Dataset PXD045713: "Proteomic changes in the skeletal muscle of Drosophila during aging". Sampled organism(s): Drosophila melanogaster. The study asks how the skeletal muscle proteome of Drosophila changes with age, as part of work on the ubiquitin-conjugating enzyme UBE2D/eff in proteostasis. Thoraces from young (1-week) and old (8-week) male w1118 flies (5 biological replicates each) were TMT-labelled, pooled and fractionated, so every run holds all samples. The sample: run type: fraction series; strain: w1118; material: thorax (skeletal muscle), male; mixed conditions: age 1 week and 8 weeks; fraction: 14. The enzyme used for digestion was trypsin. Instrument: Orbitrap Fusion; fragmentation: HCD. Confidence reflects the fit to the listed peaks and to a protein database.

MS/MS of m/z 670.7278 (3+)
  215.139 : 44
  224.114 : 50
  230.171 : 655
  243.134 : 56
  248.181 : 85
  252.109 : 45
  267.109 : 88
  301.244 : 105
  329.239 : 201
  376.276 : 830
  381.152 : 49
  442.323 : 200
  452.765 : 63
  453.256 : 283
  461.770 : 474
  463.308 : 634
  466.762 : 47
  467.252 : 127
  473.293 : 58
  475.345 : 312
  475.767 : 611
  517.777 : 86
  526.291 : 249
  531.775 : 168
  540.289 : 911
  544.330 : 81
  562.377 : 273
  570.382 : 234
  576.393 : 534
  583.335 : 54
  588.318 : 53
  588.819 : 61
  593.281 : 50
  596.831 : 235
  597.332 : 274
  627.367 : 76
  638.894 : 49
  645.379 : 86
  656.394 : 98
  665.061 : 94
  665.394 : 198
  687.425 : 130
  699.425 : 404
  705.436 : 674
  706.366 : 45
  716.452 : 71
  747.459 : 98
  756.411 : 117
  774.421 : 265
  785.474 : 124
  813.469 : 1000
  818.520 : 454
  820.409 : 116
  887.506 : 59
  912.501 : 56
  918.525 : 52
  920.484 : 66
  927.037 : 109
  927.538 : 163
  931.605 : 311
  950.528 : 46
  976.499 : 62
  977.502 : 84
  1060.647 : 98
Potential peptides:
  (tmt)-VLQENHELIETVK(tmt) (99%)
Modifications: a TMT 6/10/11-plex tag on the N-terminus and a TMT 6/10/11-plex tag on K13
Formula: C84[13C]8H154N20[15N]2O27
Precursor error: +2.6 ppm
Share of listed intensity explained: 68%
Bond coverage: 12 of 12
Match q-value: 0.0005
Protein match: Mediator of RNA polymerase II transcription subunit 30 (MED30, Q9W0P3)
Protein positions: 277-289
Taxon: Drosophila melanogaster
Order not shown by the fragments: none
Fragment ions: 215.139 = internal EL-CO, 224.114 = internal NH-CO, 230.171 = tag ion, 243.134 = internal EL, 252.109 = internal NH, 267.109 = internal HE, 301.244 = a1+, 329.239 = b1+, 376.276 = y1+, 381.152 = internal ENH, 442.323 = b2+, 466.762 = b6-H2O++, 467.252 = b6-NH3++, 475.345 = y2+, 475.767 = b6++, 531.775 = b7-NH3++, 540.289 = b7++, 570.382 = b3+, 576.393 = y3+, 588.318 = b8-NH3++, 588.819 = b8-NH3++ M+1, 596.831 = b8++, 597.332 = b8++ M+1, 687.425 = y4-H2O+, 699.425 = b4+, 705.436 = y4+, 785.474 = a5+, 813.469 = b5+, 818.520 = y5+, 931.605 = y6+, 950.528 = b6+, 1060.647 = y7+